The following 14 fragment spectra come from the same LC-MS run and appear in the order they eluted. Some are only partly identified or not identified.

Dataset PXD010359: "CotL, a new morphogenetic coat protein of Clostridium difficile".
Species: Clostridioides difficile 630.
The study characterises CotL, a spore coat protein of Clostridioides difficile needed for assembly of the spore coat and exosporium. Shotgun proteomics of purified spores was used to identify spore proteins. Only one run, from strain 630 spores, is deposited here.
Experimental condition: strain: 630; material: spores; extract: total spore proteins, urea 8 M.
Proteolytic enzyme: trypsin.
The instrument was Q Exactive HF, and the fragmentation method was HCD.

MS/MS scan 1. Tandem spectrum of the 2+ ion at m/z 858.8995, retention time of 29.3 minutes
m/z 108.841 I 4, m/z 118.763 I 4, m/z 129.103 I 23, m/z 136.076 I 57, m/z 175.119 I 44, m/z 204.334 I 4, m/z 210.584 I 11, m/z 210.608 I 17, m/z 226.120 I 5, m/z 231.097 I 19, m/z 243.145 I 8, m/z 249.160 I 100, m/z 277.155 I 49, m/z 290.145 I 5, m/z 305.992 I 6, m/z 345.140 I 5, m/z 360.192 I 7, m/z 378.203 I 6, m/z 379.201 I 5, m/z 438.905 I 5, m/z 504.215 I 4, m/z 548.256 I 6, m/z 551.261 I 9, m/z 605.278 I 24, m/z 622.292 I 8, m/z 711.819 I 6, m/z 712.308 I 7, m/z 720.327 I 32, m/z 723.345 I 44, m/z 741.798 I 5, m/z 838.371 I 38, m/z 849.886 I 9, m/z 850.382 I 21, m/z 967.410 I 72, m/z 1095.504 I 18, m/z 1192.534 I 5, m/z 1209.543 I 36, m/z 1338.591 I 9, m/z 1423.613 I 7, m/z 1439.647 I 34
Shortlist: {"YITENKEDTANFDR isolated at M+1": "secure"}
Formula: C73H110N20O28
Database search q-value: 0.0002
Protein: Lipoprotein (CD630_12320, Q18B93)
Fragment assignments: y1 (175.119) | y2 (290.145) | y4 (551.261) | y5 (622.292) | y6 (723.345) | y7 (838.371) | y8 (967.410) | y9 (1095.504) | y9(2+) (548.256) | y10 (1209.543) | y10(2+) (605.278) | y11 (1338.591) | y12 (1439.647) | y12(2+) (720.327) | b2 (277.155) | b3 (378.203) | y10-NH3 (1192.534) | y12-NH3(2+) (711.819) | b3-H2O (360.192) | a2 (249.160) | precursor-NH3(2+) (849.886) | TE internal (231.097) | NK internal (243.145) | TEN internal (345.140) | immonium Y (136.076) | precursor-NH3(2+) isotope (850.382)

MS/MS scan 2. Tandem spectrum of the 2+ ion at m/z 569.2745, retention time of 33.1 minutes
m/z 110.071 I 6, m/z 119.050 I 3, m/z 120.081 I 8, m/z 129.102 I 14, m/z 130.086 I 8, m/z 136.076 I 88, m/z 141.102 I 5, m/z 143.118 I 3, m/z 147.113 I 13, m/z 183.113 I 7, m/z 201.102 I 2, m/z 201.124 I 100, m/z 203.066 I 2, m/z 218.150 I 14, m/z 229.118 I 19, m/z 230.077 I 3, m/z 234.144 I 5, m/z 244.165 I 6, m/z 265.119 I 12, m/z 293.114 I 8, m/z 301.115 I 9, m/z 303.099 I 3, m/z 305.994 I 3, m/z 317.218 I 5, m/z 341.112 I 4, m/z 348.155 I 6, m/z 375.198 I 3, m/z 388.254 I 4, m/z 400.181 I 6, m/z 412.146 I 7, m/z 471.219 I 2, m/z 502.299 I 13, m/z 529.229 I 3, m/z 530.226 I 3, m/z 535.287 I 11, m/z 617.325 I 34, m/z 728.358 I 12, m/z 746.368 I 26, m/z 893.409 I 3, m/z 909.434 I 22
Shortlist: {"DLYEN(+0.98)NAVAK": "probable"}
Formula: C49H76N12O19
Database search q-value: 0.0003
Protein: Malonyl CoA-acyl carrier protein transacylase (fabD, Q18B46)
Fragment assignments: y1 (147.113) | y2 (218.150) | y3 (317.218) | y4 (388.254) | y5 (502.299) | y6 (617.325) | y7 (746.368) | y8 (909.434) | b2 (229.118) | y1-H2O (129.102) | y1-NH3 (130.086) | y7-H2O (728.358) | a2 (201.124) | N(+0.98)N internal (230.077) | YE-CO internal (265.119) | YE internal (293.114) | N(+0.98)NA internal (301.115) | N(+0.98)NAV internal (400.181) | immonium Y (136.076)

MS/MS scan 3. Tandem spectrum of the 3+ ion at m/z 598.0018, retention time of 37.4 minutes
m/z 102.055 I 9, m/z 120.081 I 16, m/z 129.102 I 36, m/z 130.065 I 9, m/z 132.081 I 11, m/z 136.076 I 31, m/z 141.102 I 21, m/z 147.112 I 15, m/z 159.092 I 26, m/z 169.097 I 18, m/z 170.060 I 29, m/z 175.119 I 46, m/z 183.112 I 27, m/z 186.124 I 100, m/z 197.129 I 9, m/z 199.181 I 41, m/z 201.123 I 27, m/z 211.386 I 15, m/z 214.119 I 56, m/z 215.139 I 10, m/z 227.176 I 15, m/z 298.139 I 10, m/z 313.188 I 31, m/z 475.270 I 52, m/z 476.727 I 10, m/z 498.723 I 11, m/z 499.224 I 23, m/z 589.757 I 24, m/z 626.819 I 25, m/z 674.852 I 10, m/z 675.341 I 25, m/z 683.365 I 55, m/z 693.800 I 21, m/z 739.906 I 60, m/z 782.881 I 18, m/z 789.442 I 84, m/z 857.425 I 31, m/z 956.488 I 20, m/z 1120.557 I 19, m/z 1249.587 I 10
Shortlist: {"NVVIITSDHTRPVPSR isolated at M+1": "probable"}
Formula: C77H131N25O24
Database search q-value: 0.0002
Protein: Uncharacterized protein (CD630_11700, Q18B34)
Fragment assignments: y1 (175.119) | y8(2+) (475.270) | y11(2+) (626.819) | y12(2+) (683.365) | y13(2+) (739.906) | y14(2+) (789.442) | b2 (214.119) | b3 (313.188) | y12-NH3(2+) (674.852) | a2 (186.124) | PV internal (197.129) | II-CO internal (199.181) | IT internal (215.139) | II internal (227.176)

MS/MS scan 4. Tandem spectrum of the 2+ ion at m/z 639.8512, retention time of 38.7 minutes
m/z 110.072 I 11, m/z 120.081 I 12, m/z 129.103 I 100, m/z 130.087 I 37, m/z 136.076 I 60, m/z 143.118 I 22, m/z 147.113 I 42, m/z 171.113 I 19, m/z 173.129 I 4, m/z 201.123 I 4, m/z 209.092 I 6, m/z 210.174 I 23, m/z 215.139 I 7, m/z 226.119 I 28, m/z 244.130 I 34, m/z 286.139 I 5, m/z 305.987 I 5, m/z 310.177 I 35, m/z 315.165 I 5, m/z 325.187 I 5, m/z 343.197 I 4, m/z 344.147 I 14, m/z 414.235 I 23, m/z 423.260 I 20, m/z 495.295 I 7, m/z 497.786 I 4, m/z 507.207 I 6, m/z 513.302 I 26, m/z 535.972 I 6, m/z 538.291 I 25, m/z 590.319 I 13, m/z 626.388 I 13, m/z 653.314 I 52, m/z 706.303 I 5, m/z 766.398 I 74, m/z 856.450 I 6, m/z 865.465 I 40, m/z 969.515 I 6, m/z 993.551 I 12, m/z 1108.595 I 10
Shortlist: {"VADKVIN(+0.98)DLYK": "secure"}
Formula: C58H95N13O19
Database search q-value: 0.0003
Protein: Carbon monoxide dehydrogenase (cooS, Q18CR1)
Fragment assignments: y1 (147.113) | y2 (310.177) | y3 (423.260) | y4 (538.291) | y5 (653.314) | y6 (766.398) | y7 (865.465) | y8 (993.551) | y9 (1108.595) | y10(2+) (590.319) | b2 (171.113) | b3 (286.139) | b4 (414.235) | b5 (513.302) | b6 (626.388) | b8 (856.450) | b9 (969.515) | y1-H2O (129.103) | y1-NH3 (130.087) | b5-H2O (495.295) | a2 (143.118) | DK internal (244.130) | ADK internal (315.165) | DKV internal (343.197) | IN(+0.98)D internal (344.147) | N(+0.98)DLY internal (507.207) | immonium Y (136.076)

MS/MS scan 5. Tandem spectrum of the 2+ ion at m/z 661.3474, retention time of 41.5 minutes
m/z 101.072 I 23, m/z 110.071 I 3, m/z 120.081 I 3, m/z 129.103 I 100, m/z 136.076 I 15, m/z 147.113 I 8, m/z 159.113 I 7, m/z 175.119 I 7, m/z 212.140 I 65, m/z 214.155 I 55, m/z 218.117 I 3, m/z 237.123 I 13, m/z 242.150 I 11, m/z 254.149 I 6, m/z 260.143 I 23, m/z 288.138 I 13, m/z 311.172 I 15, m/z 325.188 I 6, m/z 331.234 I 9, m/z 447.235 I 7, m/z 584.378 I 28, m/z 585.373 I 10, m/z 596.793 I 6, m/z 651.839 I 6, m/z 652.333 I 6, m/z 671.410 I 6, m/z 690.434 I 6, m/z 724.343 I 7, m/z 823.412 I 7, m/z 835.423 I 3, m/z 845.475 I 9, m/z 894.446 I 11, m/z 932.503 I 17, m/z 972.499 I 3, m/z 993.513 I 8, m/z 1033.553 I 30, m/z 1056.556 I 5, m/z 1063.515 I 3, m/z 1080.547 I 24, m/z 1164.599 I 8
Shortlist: {"(+57.02)-ALSVAVYNHYK": "favoured"}
Fragment assignments: y1 (147.113) | y3 (447.235) | y5 (724.343) | y6 (823.412) | y7 (894.446) | y8 (993.513) | y9 (1080.547) | b2 (242.150) | y1-H2O (129.103) | y9-NH3 (1063.515) | b3-H2O (311.172) | a1 (101.072) | a2 (214.155) | immonium H (110.071) | immonium Y (136.076)

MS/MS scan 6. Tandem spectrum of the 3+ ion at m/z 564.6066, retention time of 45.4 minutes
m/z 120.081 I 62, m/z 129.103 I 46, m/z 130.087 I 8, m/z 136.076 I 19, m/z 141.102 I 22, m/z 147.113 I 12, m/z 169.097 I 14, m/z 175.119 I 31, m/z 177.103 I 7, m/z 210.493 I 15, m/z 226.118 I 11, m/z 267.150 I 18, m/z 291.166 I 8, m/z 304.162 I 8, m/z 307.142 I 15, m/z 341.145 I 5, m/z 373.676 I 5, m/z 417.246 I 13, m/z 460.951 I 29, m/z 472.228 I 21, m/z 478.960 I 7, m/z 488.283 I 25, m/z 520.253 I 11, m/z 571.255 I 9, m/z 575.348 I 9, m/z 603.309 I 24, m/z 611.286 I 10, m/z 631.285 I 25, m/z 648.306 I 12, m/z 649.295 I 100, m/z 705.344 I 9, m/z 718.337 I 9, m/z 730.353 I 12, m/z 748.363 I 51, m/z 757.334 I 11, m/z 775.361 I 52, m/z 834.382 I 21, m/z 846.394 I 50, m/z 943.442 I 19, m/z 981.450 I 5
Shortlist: {"KNSVDDKFWTYC(+57.02)K isolated at M+1": "probable"}
Formula: C76H111N19O23S
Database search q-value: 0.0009
Protein: Acetyl-coenzyme A carboxylase carboxyl transferase subunit beta (accD, Q187P6)
Fragment assignments: y1 (147.113) | y2 (307.142) | y4 (571.255) | y5 (757.334) | y1-H2O (129.103) | y1-NH3 (130.087) | b2-NH3 (226.118) | immonium F (120.081) | immonium Y (136.076)

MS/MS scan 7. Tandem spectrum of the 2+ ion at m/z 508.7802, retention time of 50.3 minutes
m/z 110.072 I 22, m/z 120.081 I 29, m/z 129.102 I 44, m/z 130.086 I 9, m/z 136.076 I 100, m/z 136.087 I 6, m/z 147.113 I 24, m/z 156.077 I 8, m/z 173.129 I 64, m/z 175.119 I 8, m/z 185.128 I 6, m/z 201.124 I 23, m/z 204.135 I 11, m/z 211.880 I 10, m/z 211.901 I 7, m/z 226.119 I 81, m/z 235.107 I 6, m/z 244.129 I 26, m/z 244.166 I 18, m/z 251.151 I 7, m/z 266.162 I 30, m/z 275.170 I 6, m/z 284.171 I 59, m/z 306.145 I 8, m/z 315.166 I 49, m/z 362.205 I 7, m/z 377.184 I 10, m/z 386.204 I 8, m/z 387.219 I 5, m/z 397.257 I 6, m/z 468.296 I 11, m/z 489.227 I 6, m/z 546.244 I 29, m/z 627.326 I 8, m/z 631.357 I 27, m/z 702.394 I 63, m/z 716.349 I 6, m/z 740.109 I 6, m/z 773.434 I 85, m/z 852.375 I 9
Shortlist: {"(+43.01)-SIAAYAIHK": "probable"}
Formula: C46H73N13O13
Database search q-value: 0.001
Protein: Asparagine--tRNA ligase (asnC, Q185B5)
Fragment assignments: y1 (147.113) | y2 (284.171) | y3 (397.257) | y4 (468.296) | y5 (631.357) | y6 (702.394) | y7 (773.434) | y7(2+) (387.219) | b2 (244.129) | b3 (315.166) | b4 (386.204) | y1-H2O (129.102) | y1-NH3 (130.086) | y2-H2O (266.162) | b2-H2O (226.119) | IA internal (185.128) | AY internal (235.107) | IH internal (251.151) | AAY internal (306.145) | AAYA internal (377.184) | immonium H (110.072) | immonium Y (136.076)

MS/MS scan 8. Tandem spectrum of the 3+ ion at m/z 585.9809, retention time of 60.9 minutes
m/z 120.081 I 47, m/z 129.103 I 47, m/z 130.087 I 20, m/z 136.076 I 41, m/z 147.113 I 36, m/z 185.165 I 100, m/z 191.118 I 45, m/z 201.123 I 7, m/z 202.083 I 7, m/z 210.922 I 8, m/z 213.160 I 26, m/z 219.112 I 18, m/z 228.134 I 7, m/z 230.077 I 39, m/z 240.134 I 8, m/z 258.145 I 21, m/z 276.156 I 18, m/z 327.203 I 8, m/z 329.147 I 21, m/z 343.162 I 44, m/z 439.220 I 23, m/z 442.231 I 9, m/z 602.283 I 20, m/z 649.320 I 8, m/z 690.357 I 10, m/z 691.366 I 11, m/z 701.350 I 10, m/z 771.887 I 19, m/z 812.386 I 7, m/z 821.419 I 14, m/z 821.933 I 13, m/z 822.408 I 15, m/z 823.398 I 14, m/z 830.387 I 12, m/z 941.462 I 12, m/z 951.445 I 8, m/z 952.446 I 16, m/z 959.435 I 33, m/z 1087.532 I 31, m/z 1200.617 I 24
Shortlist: {"IVNDILKEEVYYEK isolated at M+1": "secure"}
Formula: C81H127N17O26
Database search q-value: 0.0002
Protein: Peptidase, M16 family (CD630_26600, Q182Z3)
Fragment assignments: y1 (147.113) | y2 (276.156) | y3 (439.220) | y4 (602.283) | y5 (701.350) | y6 (830.387) | y7 (959.435) | y8 (1087.532) | y9 (1200.617) | y12(2+) (771.887) | y13(2+) (821.419) | b2 (213.160) | b3 (327.203) | b4 (442.231) | y1-H2O (129.103) | y1-NH3 (130.087) | y2-H2O (258.145) | y6-H2O (812.386) | a2 (185.165) | ND-CO internal (202.083) | ND internal (230.077) | VND internal (329.147) | NDI internal (343.162) | immonium Y (136.076)

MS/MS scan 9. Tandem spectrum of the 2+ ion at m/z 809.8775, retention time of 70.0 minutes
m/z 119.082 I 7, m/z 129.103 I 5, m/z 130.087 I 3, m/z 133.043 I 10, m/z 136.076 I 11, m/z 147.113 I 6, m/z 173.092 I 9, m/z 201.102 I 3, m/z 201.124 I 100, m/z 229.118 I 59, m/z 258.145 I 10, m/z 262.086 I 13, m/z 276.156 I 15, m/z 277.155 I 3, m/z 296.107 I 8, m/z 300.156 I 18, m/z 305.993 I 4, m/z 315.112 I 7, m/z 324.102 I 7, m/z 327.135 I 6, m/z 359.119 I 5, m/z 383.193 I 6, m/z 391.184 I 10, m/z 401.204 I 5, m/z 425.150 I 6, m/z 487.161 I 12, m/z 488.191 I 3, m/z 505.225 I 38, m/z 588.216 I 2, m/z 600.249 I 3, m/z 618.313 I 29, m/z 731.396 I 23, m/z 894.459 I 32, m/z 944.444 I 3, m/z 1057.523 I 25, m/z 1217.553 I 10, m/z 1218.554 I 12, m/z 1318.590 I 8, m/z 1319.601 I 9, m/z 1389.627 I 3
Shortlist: {"DLATC(+57.02)YYLINDEK isolated at M+1": "secure"}
Formula: C71H108N16O25S
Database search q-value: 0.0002
Protein: Glycosyl transferase, family 2 (CD630_33500, Q180J5)
Fragment assignments: y1 (147.113) | y2 (276.156) | y3 (391.184) | y4 (505.225) | y5 (618.313) | y6 (731.396) | y7 (894.459) | y8 (1057.523) | y9 (1217.553) | y10 (1318.590) | y11 (1389.627) | b2 (229.118) | b3 (300.156) | b4 (401.204) | y1-H2O (129.103) | y1-NH3 (130.087) | y2-H2O (258.145) | b4-H2O (383.193) | a2 (201.124) | AT internal (173.092) | TC(+57.02) internal (262.086) | YL internal (277.155) | C(+57.02)Y-CO internal (296.107) | C(+57.02)Y internal (324.102) | YY internal (327.135) | NDE internal (359.119) | TC(+57.02)Y internal (425.150) | TC(+57.02)YY internal (588.216) | C(+57.02)YYL internal (600.249) | immonium C(cam) (133.043) | immonium Y (136.076) | y9 isotope (1218.554) | y10 isotope (1319.601)

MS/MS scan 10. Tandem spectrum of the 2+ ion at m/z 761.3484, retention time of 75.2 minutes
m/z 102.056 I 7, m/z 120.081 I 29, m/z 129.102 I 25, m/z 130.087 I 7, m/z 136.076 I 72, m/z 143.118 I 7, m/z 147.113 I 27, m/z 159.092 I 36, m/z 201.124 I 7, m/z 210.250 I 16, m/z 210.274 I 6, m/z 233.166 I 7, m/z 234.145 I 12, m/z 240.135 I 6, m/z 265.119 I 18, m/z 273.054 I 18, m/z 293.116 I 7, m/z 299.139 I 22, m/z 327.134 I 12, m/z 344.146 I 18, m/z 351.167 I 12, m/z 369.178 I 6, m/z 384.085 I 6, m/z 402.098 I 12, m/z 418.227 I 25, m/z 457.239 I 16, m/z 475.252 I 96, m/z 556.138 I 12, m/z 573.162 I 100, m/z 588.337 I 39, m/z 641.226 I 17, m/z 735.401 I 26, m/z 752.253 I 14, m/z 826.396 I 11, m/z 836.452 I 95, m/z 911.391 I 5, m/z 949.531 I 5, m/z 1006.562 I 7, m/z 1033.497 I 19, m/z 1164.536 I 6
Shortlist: {"C(+39.99)EENGITFIGPSSK": "favoured"}
Fragment assignments: y1 (147.113) | y2 (234.145) | y4 (418.227) | y5 (475.252) | y6 (588.337) | y7 (735.401) | y8 (836.452) | y9 (949.531) | y10 (1006.562) | b2 (273.054) | b3 (402.098) | b5 (573.162) | y1-H2O (129.102) | y1-NH3 (130.087) | y5-H2O (457.239) | b3-H2O (384.085) | b5-NH3 (556.138) | immonium E (102.056) | immonium F (120.081)

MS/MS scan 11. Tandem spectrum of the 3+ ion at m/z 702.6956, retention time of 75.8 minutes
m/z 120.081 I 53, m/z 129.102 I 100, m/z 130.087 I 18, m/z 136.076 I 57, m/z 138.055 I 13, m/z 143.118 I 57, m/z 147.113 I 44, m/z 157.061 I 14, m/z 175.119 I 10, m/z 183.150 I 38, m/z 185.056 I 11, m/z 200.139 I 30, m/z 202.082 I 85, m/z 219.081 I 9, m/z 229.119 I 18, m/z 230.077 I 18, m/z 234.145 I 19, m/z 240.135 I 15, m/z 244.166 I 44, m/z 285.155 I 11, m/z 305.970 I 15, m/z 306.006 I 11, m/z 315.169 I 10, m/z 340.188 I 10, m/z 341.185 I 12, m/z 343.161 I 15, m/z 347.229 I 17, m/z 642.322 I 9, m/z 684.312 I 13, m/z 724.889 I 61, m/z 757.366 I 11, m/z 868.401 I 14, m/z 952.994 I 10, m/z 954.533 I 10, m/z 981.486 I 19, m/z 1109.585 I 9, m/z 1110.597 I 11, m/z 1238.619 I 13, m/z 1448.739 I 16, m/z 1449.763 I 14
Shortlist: {"SNLDNLPIEKIENYDLSK isolated at M+1": "favoured", "SNLDN(+0.98)LPIEKIENYDLSK": "outside chance"}
The 1 Da shift has two readings: isotope or deamidation.
Protein: Isochorismatase (CD630_14010, Q18BR6)
Fragment assignments for the first candidate: y1 (147.113) | y2 (234.145) | y3 (347.229) | y7 (868.401) | y8 (981.486) | y9 (1109.585) | y10 (1238.619) | y12 (1448.739) | y12(2+) (724.889) | b2 (202.082) | b3 (315.169) | y1-H2O (129.102) | y1-NH3 (130.087) | b2-NH3 (185.056) | LD internal (229.119) | DN internal (230.077) | PIE internal (340.188) | NLD internal (343.161) | immonium Y (136.076) | y9 isotope (1110.597)

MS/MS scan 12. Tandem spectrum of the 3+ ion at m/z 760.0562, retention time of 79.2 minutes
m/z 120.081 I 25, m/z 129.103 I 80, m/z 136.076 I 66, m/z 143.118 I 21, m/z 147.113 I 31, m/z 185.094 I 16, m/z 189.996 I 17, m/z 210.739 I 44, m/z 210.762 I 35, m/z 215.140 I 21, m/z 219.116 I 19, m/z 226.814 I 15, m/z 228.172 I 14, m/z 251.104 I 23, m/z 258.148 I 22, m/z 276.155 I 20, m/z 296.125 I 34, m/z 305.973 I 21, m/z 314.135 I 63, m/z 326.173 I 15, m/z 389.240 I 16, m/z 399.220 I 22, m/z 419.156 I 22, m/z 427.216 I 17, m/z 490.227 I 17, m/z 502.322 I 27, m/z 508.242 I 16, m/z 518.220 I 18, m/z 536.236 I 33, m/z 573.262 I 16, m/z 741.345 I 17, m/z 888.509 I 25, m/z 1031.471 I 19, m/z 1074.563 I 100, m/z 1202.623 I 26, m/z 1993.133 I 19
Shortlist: {"VADSYIPSEIQGEEGSIIIEK isolated at M+1": "probable"}
Formula: C100H161N23O37
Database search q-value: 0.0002
Protein: NAD(P)-binding oxidoreductase (CD630_28550, Q183U0)
Fragment assignments: y1 (147.113) | y2 (276.155) | y3 (389.240) | y4 (502.322) | y8 (888.509) | y10 (1074.563) | y11 (1202.623) | b5 (536.236) | y1-H2O (129.103) | b5-H2O (518.220) | a2 (143.118) | a3 (258.148) | a5 (508.242) | PS internal (185.094) | SY internal (251.104) | PSE-H2O internal (296.125) | PSE internal (314.135) | IPSE internal (427.216) | immonium Y (136.076)

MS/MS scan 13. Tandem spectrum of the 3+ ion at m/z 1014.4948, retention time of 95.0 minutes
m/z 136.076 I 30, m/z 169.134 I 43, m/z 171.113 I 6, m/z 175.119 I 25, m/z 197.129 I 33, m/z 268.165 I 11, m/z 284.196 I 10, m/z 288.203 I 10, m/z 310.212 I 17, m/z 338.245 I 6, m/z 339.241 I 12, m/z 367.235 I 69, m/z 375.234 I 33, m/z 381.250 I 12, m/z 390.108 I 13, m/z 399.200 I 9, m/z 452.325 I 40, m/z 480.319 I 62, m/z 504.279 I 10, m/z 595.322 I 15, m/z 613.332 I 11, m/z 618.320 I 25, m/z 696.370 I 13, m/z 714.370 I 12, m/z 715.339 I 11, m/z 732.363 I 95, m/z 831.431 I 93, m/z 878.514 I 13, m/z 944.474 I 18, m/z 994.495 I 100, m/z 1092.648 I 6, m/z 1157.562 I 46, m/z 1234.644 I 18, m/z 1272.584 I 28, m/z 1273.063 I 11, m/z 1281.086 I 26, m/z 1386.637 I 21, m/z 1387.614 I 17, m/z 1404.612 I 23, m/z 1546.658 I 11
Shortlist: {"IGLPVPPGFTITTEAC(+57.02)NDYYVNNESIR isolated at M+1": "secure"}
Formula: C135H206N34O44S
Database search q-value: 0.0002
Protein: Pyruvate, phosphate dikinase (ppdK, Q181Z4)
Fragment assignments: y1 (175.119) | y2 (288.203) | y3 (375.234) | y4 (504.279) | y5 (618.320) | y6 (732.363) | y7 (831.431) | y8 (994.495) | y9 (1157.562) | y10 (1272.584) | y11 (1386.637) | y12 (1546.658) | y22(2+) (1281.086) | b2 (171.113) | b3 (284.196) | b4 (381.250) | b5 (480.319) | b9 (878.514) | b11 (1092.648) | y6-NH3 (715.339) | a5 (452.325) | PV-CO internal (169.134) | PV internal (197.129) | GLP internal (268.165) | LPV internal (310.212) | GLPV internal (367.235) | C(+57.02)ND internal (390.108) | PPGF internal (399.200) | PVPPGF internal (595.322) | PPGFTI internal (613.332) | immonium Y (136.076)

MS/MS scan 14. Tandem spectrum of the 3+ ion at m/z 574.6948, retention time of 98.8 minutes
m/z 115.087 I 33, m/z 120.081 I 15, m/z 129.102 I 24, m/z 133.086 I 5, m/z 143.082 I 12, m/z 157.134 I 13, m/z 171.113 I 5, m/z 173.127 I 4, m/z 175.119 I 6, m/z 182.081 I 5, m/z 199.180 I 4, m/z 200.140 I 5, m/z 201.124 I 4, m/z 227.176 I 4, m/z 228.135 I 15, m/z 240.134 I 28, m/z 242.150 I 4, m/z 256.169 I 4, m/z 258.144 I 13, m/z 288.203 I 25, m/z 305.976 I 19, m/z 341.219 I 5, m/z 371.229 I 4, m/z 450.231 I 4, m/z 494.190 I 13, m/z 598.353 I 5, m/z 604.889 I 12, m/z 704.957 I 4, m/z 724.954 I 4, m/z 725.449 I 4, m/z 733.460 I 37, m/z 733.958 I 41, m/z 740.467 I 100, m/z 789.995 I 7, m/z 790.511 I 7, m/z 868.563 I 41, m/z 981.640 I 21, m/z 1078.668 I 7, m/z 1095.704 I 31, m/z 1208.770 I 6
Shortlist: {"AAIGSILNIKPILEIR isolated at M+1": "secure"}
Formula: C79H141N21O21
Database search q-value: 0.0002
Protein: DegV family protein (CD630_05670, Q189B0)
Fragment assignments: y1 (175.119) | y2 (288.203) | y6 (740.467) | y7 (868.563) | y8 (981.640) | y9 (1095.704) | y10 (1208.770) | y10(2+) (604.889) | y12(2+) (704.957) | y13(2+) (733.460) | y14(2+) (789.995) | b2 (143.082) | b3 (256.169) | b11 (1078.668) | y13-NH3(2+) (724.954) | a2 (115.087) | IG internal (171.113) | SI-CO internal (173.127) | IL-CO internal (199.180) | LN-CO internal (200.140) | SI internal (201.124) | IL internal (227.176) | LN internal (228.135) | IGS-H2O internal (240.134) | AIG internal (242.150) | IGS internal (258.144) | ILN internal (341.219) | IGSI internal (371.229) | y13-NH3(2+) isotope (725.449) | y13(2+) isotope (733.958)